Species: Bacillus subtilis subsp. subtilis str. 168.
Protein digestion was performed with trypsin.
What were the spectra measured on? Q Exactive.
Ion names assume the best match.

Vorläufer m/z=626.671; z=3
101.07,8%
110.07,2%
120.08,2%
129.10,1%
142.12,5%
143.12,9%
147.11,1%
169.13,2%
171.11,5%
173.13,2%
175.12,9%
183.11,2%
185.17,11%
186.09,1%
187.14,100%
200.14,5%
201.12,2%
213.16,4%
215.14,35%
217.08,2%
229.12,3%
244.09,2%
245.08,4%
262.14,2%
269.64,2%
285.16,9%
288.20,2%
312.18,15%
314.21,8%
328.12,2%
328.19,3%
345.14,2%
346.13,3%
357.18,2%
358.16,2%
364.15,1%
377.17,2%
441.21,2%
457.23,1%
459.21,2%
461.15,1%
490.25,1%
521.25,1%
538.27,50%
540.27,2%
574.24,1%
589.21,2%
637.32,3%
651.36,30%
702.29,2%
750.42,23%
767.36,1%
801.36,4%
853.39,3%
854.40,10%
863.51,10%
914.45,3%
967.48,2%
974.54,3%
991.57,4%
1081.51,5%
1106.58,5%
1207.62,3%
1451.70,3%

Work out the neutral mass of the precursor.
It is 1876.991 Da, since (m/z − 1.00728) × 3 gives that value.

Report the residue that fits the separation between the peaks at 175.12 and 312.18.
The separation is 137.06, consistent with histidine (H) at residue mass 137.06.

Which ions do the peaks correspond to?
y1 = 175.12; y2 = 312.18; y4 = 538.27; y4++ = 269.64; y5 = 651.36; y6 = 750.42; y7 = 863.51; y8 = 991.57; y9 = 1106.58; y12 = 1451.70; b2 = 215.14; b3 = 314.21; y4-NH3 = 521.25; y8-NH3 = 974.54; a2 = 187.14; int IV-CO = 185.17; int LD-CO = 201.12; int IV = 213.16; int TD = 217.08; int LD = 229.12; int DQ = 244.09; int DE = 245.08; int DET-H2O = 328.12; int VLD = 328.19; int TDQ = 345.14; int DET = 346.13; int DQL = 357.18; int LDE = 358.16; int VLDE = 457.23; int LDET = 459.21; int DETD = 461.15; imm Q = 101.07; imm H = 110.07

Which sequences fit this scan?
  TIVLDETDQLVLPEHR, very high

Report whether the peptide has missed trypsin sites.
It has none.

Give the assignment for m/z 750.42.
m/z: 750.42 | Ion: y6 | Description: the last 6 residues (VLPEHR), charge 1+

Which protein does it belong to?
Probable ATP-dependent RNA helicase YfmL (yfmL, O34750), residues 149 to 164.

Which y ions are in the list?
y1, y2, y4, y5, y6, y7, y8, y9 and y12.